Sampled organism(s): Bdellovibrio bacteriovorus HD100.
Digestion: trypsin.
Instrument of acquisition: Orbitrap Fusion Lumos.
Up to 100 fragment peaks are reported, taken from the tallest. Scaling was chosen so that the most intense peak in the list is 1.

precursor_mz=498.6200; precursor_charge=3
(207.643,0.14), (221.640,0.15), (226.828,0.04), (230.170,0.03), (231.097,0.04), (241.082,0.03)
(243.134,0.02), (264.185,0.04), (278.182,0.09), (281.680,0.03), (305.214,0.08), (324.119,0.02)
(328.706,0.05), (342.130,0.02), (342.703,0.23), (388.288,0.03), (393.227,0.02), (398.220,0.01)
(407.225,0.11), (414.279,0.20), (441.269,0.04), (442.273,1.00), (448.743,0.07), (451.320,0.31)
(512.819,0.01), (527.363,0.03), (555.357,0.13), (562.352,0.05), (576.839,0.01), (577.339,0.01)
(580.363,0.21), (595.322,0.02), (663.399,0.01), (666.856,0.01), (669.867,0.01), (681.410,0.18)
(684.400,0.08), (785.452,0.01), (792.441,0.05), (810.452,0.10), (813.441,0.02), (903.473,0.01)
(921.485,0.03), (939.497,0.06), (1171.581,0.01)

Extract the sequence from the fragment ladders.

The neutral mass calculated from the precursor m/z 498.6200 and charge 3+ is 1492.838 Da.

y ladder as read from the C-terminus, with water plus a proton (19.018) as the base:
y1 451.320: +432.302 = K(+304.21)
y2 580.363: +129.043 = E
y3 681.410: +101.047 = T
y4 810.452: +129.042 = E
y5 939.497: +129.045 = E
Remainder from the last y ion to MH+: 554.35 = a gap that fits H + L/I, after taking off the terminal +304.21 (order open)

b ladder, read from the N-terminal end, beginning with a proton (1.007):
b1 442.273: +441.266 = H with the terminal +304.21
b2 555.357: +113.084 = L/I
b3 684.400: +129.043 = E
b4 813.441: +129.041 = E
From the last b ion to the whole peptide (MH+ - H2O): 662.39 = residues not identified by this step

Peptide match (tmtpro)-HIEETEK(tmtpro); calc. mass 1492.838 Da. The mass differences alone cannot distinguish L from I.

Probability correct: 99%
Peak annotations: {"b1": 442.273, "y1": 451.320, "b3++": 342.703, "y2": 580.363, "a1": 414.279, "y3": 681.410, "b1++": 221.640, "b2": 555.357, "b4++": 407.225, "y4": 810.452, "b2++": 278.182, "whole tag": 305.214, "b3": 684.400, "b5-H2O++": 448.743, "y5": 939.497, "y2-H2O": 562.352, "y4-H2O": 792.441, "int. ET": 231.097, "y5-H2O": 921.485, "y2-H2O++": 281.680, "a2": 527.363, "int. IE": 243.134, "b4": 813.441, "b4-H2O++": 398.220, "a4": 785.452, "y3-H2O": 663.399}